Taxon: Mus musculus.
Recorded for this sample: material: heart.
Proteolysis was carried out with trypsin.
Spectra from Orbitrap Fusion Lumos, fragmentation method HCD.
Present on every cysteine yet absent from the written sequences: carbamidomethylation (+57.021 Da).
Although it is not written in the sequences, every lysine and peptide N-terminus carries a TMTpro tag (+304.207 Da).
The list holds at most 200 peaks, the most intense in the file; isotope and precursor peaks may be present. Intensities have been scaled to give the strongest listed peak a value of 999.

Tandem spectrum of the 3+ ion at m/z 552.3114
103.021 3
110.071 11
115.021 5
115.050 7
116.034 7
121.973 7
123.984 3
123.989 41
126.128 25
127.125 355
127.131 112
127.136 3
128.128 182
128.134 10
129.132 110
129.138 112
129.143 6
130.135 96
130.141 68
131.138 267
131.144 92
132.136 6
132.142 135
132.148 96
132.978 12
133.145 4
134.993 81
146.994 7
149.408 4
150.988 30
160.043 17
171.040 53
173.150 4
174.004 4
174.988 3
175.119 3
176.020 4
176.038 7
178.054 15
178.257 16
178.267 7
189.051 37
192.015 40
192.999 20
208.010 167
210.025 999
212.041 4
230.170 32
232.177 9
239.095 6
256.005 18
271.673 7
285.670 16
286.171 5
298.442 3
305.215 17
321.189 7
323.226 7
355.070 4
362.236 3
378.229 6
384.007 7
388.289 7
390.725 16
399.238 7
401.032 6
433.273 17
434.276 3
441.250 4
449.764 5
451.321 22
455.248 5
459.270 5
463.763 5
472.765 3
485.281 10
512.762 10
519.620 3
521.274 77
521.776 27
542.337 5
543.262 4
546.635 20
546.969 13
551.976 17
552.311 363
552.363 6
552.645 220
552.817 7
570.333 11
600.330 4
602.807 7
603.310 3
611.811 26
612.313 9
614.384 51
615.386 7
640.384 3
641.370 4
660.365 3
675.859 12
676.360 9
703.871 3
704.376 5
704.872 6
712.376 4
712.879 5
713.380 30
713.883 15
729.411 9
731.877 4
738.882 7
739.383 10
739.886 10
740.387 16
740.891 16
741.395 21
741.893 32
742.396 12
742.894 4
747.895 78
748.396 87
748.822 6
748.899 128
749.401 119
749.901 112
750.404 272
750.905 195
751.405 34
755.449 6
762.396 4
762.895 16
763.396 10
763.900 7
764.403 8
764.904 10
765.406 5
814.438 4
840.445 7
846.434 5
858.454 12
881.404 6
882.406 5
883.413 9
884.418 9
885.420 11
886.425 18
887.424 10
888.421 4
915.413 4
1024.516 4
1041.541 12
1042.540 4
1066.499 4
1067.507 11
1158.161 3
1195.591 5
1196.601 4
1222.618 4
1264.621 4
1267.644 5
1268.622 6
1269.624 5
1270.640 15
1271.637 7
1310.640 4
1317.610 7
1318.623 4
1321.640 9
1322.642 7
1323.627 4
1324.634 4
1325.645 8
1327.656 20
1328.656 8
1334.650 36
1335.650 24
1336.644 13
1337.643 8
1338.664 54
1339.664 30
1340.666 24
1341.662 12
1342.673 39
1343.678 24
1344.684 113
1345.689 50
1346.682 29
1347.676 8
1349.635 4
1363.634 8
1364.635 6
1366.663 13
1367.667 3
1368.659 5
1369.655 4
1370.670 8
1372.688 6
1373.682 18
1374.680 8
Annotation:
- 451.321: y1+ +K
- 614.384: y2+ +Y
- 729.411: y3+ +D
- 858.454: y4+ +E
- 362.236: b1+ +G
- 433.273: b2+ +A
- 570.333: b3+ +H
- 285.670: b3++
- 641.370: b4+ +A
- 321.189: b4++
- 399.238: b5++ +R
- 463.763: b6++ +E
- 1041.541: b7+ +D
- 521.274: b7++
- 602.807: b8++ +Y
- 840.445: y4-H2O+
- 390.725: b5-NH3++
- 455.248: b6-NH3++
- 1024.516: b7-NH3+
- 512.762: b7-NH3++
- 542.337: a3+
- 546.635: precursor-NH3+++
- 552.311: precursor+++
- 110.071: immonium H
- 305.215: whole tag
- 126.128: reporter ion
- 127.125: reporter ion
- 127.131: reporter ion
- 127.136: reporter ion
- 128.128: reporter ion
- 128.134: reporter ion
- 129.132: reporter ion
- 129.138: reporter ion
- 129.143: reporter ion
- 130.135: reporter ion
- 130.141: reporter ion
- 131.138: reporter ion
- 131.144: reporter ion
- 132.136: reporter ion
- 132.142: reporter ion
- 132.148: reporter ion
- 133.145: reporter ion
- 286.171: b3++ isotope
- 434.276: b2+ isotope
- 521.776: b7++ isotope
- 546.969: precursor-NH3+++ isotope
- 552.645: precursor+++ isotope
- 603.310: b8++ isotope
- 615.386: y2+ isotope
- 1042.540: b7+ isotope
Sequence: GAHAREDYK
Estimated probability: 0.90
Error: +2.4 ppm | Share of listed intensity explained: 41% | Bond coverage: 8 of 8 | Neutral mass: 1653.912 Da | Order taken from the database: none